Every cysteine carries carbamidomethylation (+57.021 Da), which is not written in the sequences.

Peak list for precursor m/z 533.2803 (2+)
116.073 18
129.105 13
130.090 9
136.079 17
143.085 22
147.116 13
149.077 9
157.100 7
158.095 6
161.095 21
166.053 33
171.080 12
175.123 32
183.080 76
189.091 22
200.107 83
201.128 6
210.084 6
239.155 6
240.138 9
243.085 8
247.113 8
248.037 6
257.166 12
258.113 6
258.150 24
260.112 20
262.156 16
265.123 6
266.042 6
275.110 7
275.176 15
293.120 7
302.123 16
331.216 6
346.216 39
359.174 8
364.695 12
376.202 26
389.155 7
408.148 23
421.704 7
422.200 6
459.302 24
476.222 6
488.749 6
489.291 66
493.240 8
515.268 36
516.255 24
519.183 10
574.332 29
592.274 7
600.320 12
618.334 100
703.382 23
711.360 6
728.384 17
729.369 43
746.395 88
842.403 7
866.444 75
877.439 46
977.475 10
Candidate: GMMKELQTK
How sure: 55%
Observed mass: 1064.546 Da
Identified fragments:
618.334  y5

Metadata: In terms of species, the sample is from Homo sapiens. The protease here was trypsin. The spectra were recorded with HCD fragmentation.